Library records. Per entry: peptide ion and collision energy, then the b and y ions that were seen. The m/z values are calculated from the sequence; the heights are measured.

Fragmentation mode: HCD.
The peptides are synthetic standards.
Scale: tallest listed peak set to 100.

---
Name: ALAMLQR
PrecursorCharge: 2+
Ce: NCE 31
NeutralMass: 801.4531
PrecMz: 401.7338
Mz: [175.119, 185.128, 256.166, 274.155, 303.178, 416.262, 547.302, 618.339, 731.423]
h: [27, 30, 8, 1, 7, 20, 31, 100, 3]
assignment: ["y1", "b2", "b3", "y4²⁺", "y2", "y3", "y4", "y5", "y6"]

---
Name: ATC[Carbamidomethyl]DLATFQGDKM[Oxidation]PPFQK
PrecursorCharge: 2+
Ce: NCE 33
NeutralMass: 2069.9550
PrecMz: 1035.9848
Mz: [147.113, 173.092, 275.171, 333.123, 422.240, 448.150, 519.293, 561.234, 616.345, 632.271, 733.319, 755.872, 763.381, 812.414, 880.387, 891.476, 1006.503, 1008.445, 1063.524, 1180.494, 1191.583, 1338.651, 1439.699, 1455.624, 1510.736]
h: [5, 7, 7, 3, 4, 27, 13, 12, 100, 6, 3, 2, 7, 2, 2, 7, 2, 2, 10, 2, 5, 5, 9, 2, 5]
assignment: ["y1", "b2", "y2", "b3", "y3", "b4", "y4", "b5", "y5", "b6", "b7", "y13²⁺", "y6", "y14²⁺", "b8", "y7", "y8", "b9", "y9", "b11", "y10", "y11", "y12", "b13", "y13"]

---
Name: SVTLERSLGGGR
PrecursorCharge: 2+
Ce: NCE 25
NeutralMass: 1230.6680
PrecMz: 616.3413
Mz: [175.119, 187.108, 288.155, 289.162, 346.183, 351.704, 472.767, 523.291, 546.299, 686.383, 702.401, 886.499, 1057.564]
h: [33, 35, 20, 18, 20, 100, 21, 12, 31, 18, 16, 16, 16]
assignment: ["y1", "b2", "b3", "y3", "y4", "y7²⁺", "y9²⁺", "y10²⁺", "y6", "b6", "y7", "b8", "b11"]

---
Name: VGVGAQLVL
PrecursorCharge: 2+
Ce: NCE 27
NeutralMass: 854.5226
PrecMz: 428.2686
Mz: [132.102, 231.170, 313.187, 512.283, 625.367, 724.435]
h: [100, 35, 18, 12, 57, 39]
assignment: ["y1", "y2", "b4", "b6", "b7", "b8"]

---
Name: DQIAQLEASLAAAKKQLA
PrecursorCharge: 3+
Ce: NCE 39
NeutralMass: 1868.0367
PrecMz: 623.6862
Mz: [203.139, 244.093, 331.198, 357.177, 400.753, 428.214, 457.295, 459.293, 500.811, 536.330, 587.388, 600.851, 657.393, 658.425, 669.357, 721.422, 729.462, 756.941, 800.499, 813.483, 913.583, 1000.615, 1071.652, 1200.695, 1313.779]
h: [3, 100, 2, 12, 2, 3, 1, 11, 3, 6, 9, 4, 6, 9, 1, 2, 10, 5, 14, 2, 5, 8, 6, 5, 2]
assignment: ["y2", "b2", "y3", "b3", "y8²⁺", "b4", "y9²⁺", "y4", "y10²⁺", "y11²⁺", "y5", "y12²⁺", "y13²⁺", "y6", "b6", "y14²⁺", "y7", "y15²⁺", "y8", "y16²⁺", "y9", "y10", "y11", "y12", "y13"]

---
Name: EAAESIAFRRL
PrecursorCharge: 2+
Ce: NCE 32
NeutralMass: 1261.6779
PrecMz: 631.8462
Mz: [132.102, 201.087, 272.124, 288.203, 331.708, 388.250, 401.167, 431.767, 488.199, 496.288, 531.806, 566.299, 567.325, 591.373, 601.283, 662.410, 672.320, 775.494, 862.526, 975.489, 991.568, 1062.605]
h: [1, 56, 20, 12, 4, 3, 8, 82, 8, 8, 19, 100, 92, 2, 2, 10, 2, 4, 9, 12, 6, 5]
assignment: ["y1", "b2", "b3", "y2", "y5²⁺", "y6²⁺", "b4", "y7²⁺", "b5", "y8²⁺", "y9²⁺", "b10²⁺", "y10²⁺", "y4", "b6", "y5", "b7", "y6", "y7", "b9", "y8", "y9"]

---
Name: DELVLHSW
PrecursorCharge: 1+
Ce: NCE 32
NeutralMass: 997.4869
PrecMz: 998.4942
Mz: [245.077, 292.129, 358.161, 429.188, 457.229, 542.272, 570.313, 641.341, 707.372, 754.425, 794.404]
h: [36, 13, 100, 81, 83, 21, 21, 9, 41, 4, 32]
assignment: ["b2", "y2", "b3", "y3", "b4", "y4", "b5", "y5", "b6", "y6", "b7"]